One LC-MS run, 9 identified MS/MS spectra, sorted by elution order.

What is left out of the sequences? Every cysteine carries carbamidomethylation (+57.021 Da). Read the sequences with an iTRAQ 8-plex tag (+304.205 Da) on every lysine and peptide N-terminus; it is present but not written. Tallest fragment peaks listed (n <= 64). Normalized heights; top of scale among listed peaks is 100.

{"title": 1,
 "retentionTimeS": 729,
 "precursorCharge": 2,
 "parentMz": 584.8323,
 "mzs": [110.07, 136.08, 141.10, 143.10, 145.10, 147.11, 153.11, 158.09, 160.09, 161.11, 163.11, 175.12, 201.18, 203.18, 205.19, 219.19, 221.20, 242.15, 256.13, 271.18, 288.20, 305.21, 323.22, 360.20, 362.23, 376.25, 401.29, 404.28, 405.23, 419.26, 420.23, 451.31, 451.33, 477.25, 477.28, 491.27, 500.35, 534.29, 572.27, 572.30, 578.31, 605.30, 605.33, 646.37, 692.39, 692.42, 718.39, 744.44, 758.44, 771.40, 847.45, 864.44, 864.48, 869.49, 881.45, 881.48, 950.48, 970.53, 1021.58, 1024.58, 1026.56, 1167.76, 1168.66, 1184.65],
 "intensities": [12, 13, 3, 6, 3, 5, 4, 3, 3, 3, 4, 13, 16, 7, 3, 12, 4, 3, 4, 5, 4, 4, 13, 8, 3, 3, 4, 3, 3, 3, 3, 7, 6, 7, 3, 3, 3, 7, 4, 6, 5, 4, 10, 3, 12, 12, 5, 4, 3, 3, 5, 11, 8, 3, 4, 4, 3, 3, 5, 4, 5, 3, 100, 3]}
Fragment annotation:
| m/z | ion |
|---|---|
| 175.12 | y1 |
| 288.20 | y2 |
| 692.42 | y6 |
| 362.23 | b1 |
| 534.29 | b3 |
| 605.33 | b4 |
| 881.48 | b6 |
| 271.18 | y2-NH3 |
| 136.08 | immonium Y |
Call: GDGAIYLR
Confidence in the match: almost certain
Lower-ranked matches: -
Precursor error: -4.6 ppm
Cleavages seen: 6 of 7
Species: Arachis hypogaea

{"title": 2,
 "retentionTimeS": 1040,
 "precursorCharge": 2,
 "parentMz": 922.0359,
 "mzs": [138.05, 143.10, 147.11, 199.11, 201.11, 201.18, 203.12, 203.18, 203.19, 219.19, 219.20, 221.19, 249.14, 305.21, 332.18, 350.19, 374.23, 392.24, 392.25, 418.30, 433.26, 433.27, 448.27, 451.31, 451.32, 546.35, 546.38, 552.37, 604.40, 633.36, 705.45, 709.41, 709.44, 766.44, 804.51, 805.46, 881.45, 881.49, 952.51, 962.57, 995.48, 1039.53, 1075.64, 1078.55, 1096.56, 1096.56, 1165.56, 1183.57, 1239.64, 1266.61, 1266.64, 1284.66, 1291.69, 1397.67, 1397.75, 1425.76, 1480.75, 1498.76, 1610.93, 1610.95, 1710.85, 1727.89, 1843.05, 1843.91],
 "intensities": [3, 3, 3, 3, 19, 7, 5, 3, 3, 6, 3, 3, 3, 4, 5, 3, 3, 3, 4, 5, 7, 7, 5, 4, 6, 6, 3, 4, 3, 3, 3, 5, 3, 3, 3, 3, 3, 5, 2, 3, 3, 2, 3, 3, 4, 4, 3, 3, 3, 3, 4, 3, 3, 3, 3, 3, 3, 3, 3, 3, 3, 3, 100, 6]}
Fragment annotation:
| m/z | ion |
|---|---|
| 451.32 | y1 |
| 552.37 | y2 |
| 952.51 | y6 |
| 392.25 | b1 |
| 604.40 | b3 |
| 705.45 | b4 |
| 804.51 | b5 |
| 1291.69 | b10 |
Call: SVLTVSGEVDTK
Confidence in the match: highly likely
Lower-ranked matches: -
Precursor error: +0.7 ppm
Cleavages seen: 7 of 11
Species: Arachis hypogaea

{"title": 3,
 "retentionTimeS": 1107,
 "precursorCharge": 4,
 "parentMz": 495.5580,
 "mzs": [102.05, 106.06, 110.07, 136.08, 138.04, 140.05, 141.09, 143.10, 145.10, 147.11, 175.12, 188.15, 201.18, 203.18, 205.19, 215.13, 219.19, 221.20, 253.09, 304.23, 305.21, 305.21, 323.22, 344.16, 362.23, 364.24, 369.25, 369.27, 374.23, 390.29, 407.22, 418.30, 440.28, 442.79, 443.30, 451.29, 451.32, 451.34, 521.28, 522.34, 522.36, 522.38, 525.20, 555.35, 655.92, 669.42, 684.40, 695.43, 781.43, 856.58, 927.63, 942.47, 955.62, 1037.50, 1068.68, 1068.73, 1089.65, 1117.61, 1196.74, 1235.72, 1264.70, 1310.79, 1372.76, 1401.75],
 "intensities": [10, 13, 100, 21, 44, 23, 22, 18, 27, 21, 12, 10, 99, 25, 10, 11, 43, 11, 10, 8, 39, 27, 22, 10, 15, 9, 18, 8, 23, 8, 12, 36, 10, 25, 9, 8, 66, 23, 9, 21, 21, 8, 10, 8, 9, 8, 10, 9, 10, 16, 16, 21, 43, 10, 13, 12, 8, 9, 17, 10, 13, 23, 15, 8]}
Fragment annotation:
| m/z | ion |
|---|---|
| 451.32 | y1 |
| 522.36 | y2 |
| 669.42 | y3 |
| 442.79 | b2(2+) |
| 955.62 | b3 |
| 1068.68 | b4 |
| 1196.74 | b5 |
| 1310.79 | b6 |
| 856.58 | a2 |
| 927.63 | a3 |
| 305.21 | whole tag |
Call: KFAIQNFAK
Confidence in the match: almost certain
Lower-ranked matches: -
Precursor error: -5.2 ppm
Cleavages seen: 7 of 8

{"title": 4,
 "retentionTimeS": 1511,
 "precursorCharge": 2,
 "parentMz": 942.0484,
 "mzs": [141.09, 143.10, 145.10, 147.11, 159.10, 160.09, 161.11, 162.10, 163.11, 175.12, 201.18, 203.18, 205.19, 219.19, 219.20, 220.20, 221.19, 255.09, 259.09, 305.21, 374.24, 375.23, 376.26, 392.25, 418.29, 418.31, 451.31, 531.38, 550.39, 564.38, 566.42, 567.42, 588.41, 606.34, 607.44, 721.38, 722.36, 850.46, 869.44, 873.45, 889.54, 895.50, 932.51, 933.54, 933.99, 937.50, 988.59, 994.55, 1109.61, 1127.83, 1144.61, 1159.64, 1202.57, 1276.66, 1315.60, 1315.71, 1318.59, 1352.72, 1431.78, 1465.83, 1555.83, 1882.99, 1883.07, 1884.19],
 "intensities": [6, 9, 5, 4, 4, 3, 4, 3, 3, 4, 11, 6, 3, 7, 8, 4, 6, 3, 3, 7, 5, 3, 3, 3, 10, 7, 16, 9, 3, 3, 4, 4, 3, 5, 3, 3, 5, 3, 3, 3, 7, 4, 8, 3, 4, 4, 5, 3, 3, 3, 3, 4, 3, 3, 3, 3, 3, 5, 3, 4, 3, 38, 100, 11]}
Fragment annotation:
| m/z | ion |
|---|---|
| 451.31 | y1 |
| 550.39 | y2 |
| 895.50 | y5 |
| 1109.61 | y7 |
| 1352.72 | y10 |
| 1465.83 | y11 |
| 531.38 | b2 |
| 588.41 | b3 |
| 889.54 | b6 |
| 988.59 | b7 |
| 1315.71 | b10-H2O |
| 933.54 | parent-NH3(2+) |
Call: LIGSVDVEESVK
Confidence in the match: almost certain
Lower-ranked matches: -
Precursor error: -2.7 ppm
Cleavages seen: 8 of 11

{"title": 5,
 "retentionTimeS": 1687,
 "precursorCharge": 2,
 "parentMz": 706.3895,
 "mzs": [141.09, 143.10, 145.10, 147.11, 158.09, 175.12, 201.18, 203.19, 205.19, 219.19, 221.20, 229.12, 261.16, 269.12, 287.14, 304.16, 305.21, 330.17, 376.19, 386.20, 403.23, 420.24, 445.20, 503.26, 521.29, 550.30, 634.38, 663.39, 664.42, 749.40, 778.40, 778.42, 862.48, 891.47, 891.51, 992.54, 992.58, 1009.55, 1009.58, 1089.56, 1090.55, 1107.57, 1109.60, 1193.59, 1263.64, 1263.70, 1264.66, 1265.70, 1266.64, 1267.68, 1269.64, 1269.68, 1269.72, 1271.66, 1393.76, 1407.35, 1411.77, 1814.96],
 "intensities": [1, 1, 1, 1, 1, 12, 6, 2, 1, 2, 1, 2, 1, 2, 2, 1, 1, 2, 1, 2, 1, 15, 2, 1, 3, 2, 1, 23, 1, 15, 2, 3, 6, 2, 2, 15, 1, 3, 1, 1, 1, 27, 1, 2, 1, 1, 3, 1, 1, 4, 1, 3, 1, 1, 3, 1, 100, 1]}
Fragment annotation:
| m/z | ion |
|---|---|
| 175.12 | y1 |
| 304.16 | y2 |
| 403.23 | y3 |
| 550.30 | y4 |
| 663.39 | y5 |
| 778.40 | y6 |
| 891.51 | y7 |
| 992.54 | y8 |
| 420.24 | b1 |
| 521.29 | b2 |
| 634.38 | b3 |
| 749.40 | b4 |
| 862.48 | b5 |
| 1009.55 | b6 |
| 158.09 | y1-NH3 |
| 287.14 | y2-NH3 |
| 386.20 | y3-NH3 |
| 1411.77 | parent |
| 376.19 | internal-DLF |
| 305.21 | whole tag |
Call: DTIDLFVER
Confidence in the match: almost certain
Lower-ranked matches: -
Precursor error: -1.2 ppm
Cleavages seen: 8 of 8

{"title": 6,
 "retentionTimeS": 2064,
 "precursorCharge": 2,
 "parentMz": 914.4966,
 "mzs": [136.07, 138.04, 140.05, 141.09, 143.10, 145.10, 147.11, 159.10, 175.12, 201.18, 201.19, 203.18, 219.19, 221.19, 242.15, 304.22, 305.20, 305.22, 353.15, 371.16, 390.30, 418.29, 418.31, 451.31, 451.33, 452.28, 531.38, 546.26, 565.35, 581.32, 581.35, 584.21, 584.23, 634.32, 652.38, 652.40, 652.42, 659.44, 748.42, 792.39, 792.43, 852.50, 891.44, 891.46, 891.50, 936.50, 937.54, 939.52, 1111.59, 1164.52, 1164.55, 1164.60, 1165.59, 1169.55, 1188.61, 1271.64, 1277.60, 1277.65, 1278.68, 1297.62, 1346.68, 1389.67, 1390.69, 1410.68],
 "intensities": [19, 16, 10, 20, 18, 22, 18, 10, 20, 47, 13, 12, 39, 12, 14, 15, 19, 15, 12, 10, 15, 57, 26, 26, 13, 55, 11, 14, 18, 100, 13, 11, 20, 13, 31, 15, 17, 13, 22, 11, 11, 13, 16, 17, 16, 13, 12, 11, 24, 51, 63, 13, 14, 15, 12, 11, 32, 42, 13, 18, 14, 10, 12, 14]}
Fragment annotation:
| m/z | ion |
|---|---|
| 175.12 | y1 |
| 634.32 | y6 |
| 891.46 | y9 |
| 1169.55 | y11 |
| 1297.62 | y12 |
| 1410.68 | y13 |
| 418.29 | b1 |
| 531.38 | b2 |
| 659.44 | b3 |
| 937.54 | b5 |
| 546.26 | y5-NH3 |
| 390.30 | a1 |
| 136.07 | immonium Y |
Call: LIQYDISGAPFGSR
Confidence in the match: highly likely
Lower-ranked matches: -
Precursor error: -2.6 ppm
Cleavages seen: 6 of 13

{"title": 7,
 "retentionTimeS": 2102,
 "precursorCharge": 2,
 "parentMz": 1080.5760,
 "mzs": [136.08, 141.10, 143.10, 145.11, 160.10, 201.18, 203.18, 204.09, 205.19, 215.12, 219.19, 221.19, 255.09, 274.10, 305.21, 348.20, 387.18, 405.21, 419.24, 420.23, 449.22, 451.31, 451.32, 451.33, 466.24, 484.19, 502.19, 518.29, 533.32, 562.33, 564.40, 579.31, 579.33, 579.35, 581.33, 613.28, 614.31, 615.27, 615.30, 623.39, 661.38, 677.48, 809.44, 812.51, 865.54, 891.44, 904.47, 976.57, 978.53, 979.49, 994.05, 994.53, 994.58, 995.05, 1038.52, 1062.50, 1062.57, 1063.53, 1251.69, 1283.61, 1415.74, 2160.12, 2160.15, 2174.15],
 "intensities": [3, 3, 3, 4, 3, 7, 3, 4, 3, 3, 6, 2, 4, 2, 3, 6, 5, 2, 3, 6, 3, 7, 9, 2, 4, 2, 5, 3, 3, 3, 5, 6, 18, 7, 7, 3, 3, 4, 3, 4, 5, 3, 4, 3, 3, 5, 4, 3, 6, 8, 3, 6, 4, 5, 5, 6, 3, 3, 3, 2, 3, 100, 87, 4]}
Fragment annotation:
| m/z | ion |
|---|---|
| 451.32 | y1 |
| 564.40 | y2 |
| 677.48 | y3 |
| 420.23 | b1 |
| 533.32 | b2 |
| 661.38 | b3 |
| 891.44 | b5 |
| 1038.52 | b6 |
| 1283.61 | b9 |
| 1251.69 | y9-H2O |
| 2160.15 | parent |
| 305.21 | whole tag |
Call: DLQDDFMGGAEIIK
Confidence in the match: highly likely
Lower-ranked matches: -
Precursor error: -0.9 ppm
Cleavages seen: 9 of 13
Species: Arachis hypogaea

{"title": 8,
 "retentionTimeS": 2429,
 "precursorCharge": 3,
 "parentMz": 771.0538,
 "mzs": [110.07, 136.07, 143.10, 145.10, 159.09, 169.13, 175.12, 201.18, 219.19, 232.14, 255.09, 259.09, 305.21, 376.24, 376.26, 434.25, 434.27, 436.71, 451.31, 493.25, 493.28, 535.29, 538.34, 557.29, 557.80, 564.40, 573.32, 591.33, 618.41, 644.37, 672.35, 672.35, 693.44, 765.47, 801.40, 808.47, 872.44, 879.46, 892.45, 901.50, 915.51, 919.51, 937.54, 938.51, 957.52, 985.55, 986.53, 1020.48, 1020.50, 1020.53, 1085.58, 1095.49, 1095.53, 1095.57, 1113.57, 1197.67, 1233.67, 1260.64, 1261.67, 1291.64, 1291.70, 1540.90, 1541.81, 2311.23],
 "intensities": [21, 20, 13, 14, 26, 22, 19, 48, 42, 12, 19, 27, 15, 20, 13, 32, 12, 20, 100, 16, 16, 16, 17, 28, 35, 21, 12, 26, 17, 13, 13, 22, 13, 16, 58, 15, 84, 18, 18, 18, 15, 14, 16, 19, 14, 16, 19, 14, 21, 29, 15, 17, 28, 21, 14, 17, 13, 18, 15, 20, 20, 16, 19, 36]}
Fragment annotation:
| m/z | ion |
|---|---|
| 175.12 | y1 |
| 879.46 | y7 |
| 1095.53 | y9 |
| 1291.64 | y11 |
| 591.33 | b3 |
| 892.45 | b5 |
| 1020.50 | b6 |
| 573.32 | b3-H2O |
| 136.07 | immonium Y |
| 159.09 | immonium W |
Call: ASQWDQPVSEYVELAER
Confidence in the match: highly likely
Lower-ranked matches: -
Precursor error: -1.7 ppm
Cleavages seen: 6 of 16
Species: Arachis hypogaea
Likely also present: ETHEALQFLEDELK/3 at m/z 770.75, with y2 564.40, b4 801.40, y4 808.47, b5 872.44, y7 1197.67

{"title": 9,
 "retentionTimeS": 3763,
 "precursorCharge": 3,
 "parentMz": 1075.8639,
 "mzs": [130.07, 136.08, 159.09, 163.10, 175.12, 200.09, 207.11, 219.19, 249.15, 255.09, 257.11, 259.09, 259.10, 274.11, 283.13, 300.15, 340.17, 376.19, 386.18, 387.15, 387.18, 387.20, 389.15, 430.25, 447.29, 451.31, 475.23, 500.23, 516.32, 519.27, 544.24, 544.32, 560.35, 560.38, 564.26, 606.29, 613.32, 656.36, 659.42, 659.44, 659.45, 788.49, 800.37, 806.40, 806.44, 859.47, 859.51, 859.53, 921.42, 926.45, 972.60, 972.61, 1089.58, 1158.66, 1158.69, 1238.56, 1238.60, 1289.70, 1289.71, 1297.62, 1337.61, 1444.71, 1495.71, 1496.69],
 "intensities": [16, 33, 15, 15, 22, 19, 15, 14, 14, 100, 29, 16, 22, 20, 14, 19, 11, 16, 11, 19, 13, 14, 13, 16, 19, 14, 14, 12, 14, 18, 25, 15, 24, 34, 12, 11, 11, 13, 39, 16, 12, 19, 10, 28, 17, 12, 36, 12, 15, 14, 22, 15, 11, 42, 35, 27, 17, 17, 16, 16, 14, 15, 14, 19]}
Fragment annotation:
| m/z | ion |
|---|---|
| 175.12 | y1 |
| 519.27 | y4 |
| 606.29 | y5 |
| 1238.56 | y11 |
| 1337.61 | y12 |
| 1495.71 | y14 |
| 447.29 | b2 |
| 560.38 | b3 |
| 659.44 | b4 |
| 788.49 | b5 |
| 859.51 | b6 |
| 972.60 | b7 |
| 1158.66 | b9 |
| 1289.71 | b10 |
| 300.15 | internal-VEA |
| 389.15 | internal-DAMA |
| 159.09 | immonium W |
Call: AAIVEAIDAMAELGAGTVTTDDSLSGTWR
Confidence in the match: highly likely
Lower-ranked matches: -
Precursor error: -14.8 ppm
Cleavages seen: 14 of 28

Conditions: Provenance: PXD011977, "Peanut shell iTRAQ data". Sample: Arachis hypogaea. Sample details: run type: fraction series; material: shell; extract: high-pH reversed-phase peptide fraction; itraq channels: mixed treatment conditions. The protease used was trypsin. For these measurements the instrument was TripleTOF 5600.